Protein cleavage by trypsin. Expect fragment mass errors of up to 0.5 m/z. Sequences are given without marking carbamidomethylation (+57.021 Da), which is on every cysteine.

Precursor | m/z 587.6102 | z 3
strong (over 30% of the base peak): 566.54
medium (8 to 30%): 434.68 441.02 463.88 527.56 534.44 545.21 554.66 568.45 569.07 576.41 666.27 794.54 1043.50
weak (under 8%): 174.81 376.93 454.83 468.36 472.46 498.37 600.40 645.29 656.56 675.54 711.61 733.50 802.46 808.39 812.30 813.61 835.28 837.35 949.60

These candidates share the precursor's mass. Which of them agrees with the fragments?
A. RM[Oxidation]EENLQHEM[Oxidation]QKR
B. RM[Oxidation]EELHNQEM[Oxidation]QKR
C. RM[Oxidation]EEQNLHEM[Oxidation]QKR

It's B: RM[Oxidation]EELHNQEM[Oxidation]QKR. Matched b and y fragment ions: 5 for A, 10 for B and 5 for C.

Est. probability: 99%
Assignments: 835.28 y6 | 949.60 y7 | 600.40 y9^2+ | 812.30 b6 | 463.88 b7^2+ | 527.56 b8^2+ | 666.27 b10^2+ | 545.21 b4-17 | 454.83 b7-18^2+